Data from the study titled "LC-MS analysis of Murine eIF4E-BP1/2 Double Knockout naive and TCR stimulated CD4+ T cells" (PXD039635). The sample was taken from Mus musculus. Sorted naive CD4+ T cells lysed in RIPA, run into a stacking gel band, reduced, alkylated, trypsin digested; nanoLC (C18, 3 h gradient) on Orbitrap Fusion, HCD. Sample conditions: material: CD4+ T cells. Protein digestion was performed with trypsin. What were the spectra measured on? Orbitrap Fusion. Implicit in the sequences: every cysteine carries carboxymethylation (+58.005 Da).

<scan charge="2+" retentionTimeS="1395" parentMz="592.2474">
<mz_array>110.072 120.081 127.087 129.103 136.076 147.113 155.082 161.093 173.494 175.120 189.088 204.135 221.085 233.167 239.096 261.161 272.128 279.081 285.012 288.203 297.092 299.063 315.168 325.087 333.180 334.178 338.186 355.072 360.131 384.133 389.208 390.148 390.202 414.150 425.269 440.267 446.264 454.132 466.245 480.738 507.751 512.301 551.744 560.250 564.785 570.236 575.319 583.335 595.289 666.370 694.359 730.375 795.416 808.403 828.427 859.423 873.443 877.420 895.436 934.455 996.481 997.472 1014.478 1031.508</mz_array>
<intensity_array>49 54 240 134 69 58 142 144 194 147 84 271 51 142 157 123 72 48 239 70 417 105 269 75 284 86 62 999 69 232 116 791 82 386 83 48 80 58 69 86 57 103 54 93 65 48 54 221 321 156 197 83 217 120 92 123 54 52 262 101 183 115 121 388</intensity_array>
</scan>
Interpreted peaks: 297.092 a2, 583.335 y5, 795.416 y7-CH4SO, 666.370 y6-CH4SO, 175.120 y1, 859.423 y7, 512.301 y4, 560.250 precursor-CH4SO++, 730.375 y6, 425.269 y3, 325.087 b2, 288.203 y2, 136.076 imm. Y, 454.132 b3, 110.072 imm. H
ID: CYEM(+15.99)ASHLR [fairly high]
Chemical formula: C48H74N14O17S2 | Theoretical neutral mass: 1182.4798 Da | Mass error: +0.4 ppm | Cleavages seen: 7 of 8 | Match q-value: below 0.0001 | Source protein: Profilin-1 (Pfn1, P62962) | Location: 128-136 | Measured neutral mass: 1182.480 Da | Order taken from the database: C1-Y2
Likely also present: TSTSNVEQYR [z=2] - 189.088 b2, 338.186 y2, 466.245 y3, 595.289 y4, 694.359 y5, 808.403 y6, 895.436 y7, 996.481 y8